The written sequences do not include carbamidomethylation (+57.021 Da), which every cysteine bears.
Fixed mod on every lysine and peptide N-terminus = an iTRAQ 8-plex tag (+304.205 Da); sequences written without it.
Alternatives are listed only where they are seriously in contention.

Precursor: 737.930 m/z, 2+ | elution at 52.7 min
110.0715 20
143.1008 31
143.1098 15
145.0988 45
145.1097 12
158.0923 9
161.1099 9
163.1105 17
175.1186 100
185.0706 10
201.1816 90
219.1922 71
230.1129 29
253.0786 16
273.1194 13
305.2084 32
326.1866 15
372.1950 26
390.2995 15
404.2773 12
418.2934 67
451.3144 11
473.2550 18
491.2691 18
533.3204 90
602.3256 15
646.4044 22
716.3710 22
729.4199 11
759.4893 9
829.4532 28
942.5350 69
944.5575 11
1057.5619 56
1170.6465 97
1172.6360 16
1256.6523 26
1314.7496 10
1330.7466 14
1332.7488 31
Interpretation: LDILNAAGLDR, very strong
Modifications: only the fixed ones
Matched intensity: 44%
Cleavages seen: 7 of 10
Organism: Penaeus vannamei
Precursor neutral mass: 1473.845 Da
Stretches of unproven order: A7-D10
Ions assigned:
175.12	y1
533.32	b2
942.54	y9
418.29	b1
1057.56	y10
829.45	y8
716.37	y7
646.40	b3
390.30	a1
602.33	y6
273.12	y2-NH3
944.56	b6
729.42	prec-NH3²⁺
158.09	y1-NH3
759.49	b4

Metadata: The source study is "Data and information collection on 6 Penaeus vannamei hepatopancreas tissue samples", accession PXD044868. organism=Penaeus vannamei. Sample details: material: hepatopancreas; treatment: white spot syndrome virus infection; time: 12 h post infection. Protease used: trypsin. The experiment used Q Exactive HF as its mass spectrometer.